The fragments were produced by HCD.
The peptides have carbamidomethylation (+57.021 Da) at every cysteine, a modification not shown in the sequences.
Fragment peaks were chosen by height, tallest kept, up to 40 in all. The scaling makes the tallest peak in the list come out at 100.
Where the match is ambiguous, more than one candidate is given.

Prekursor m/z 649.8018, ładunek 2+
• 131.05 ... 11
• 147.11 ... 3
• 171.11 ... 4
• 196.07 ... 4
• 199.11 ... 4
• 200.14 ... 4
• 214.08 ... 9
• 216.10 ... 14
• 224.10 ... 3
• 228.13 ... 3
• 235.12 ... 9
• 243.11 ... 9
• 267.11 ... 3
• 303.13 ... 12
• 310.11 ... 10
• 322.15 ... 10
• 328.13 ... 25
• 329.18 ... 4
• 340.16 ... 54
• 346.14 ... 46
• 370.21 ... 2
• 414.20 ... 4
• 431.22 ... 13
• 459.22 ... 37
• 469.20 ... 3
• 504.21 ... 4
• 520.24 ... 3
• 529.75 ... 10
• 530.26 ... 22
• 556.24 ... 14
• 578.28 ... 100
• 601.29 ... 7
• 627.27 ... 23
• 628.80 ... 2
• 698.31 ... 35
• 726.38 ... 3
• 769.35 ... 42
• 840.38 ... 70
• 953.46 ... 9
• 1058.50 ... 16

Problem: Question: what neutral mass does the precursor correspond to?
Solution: 1297.589 Da, where the mass equals 2 times (m/z − 1.00728).

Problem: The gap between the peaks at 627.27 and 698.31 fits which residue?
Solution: Gap: 71.04 | Match: alanine (A) | Residue mass: 71.04

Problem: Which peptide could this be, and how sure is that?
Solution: {"[Carbamyl]-STNIAAAASEPHS": "99%"}

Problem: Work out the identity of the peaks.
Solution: [(243.11, "y2"), (340.16, "y3"), (469.20, "y4"), (556.24, "y5"), (627.27, "y6"), (698.31, "y7"), (769.35, "y8"), (840.38, "y9"), (953.46, "y10"), (131.05, "b1"), (346.14, "b3"), (459.22, "b4"), (530.26, "b5"), (601.29, "b6"), (322.15, "y3-H2O"), (214.08, "b2-H2O"), (328.13, "b3-H2O"), (431.22, "a4"), (200.14, "NI-CO internal"), (216.10, "TN internal"), (228.13, "NI internal"), (235.12, "PH internal"), (329.18, "TNI internal"), (370.21, "NIAA internal")]

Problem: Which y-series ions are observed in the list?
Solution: y2, y3, y4, y5, y6, y7, y8, y9 and y10.

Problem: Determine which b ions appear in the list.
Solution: b1, b3, b4, b5 and b6.

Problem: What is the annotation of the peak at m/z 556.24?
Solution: At m/z 556.24 the ion is y5, which denotes the last 5 residues (SEPHS), charge 1+.

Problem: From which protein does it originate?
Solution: 5'-deoxynucleotidase HDDC2 (HDDC2, Q7Z4H3), residues 192 to 204.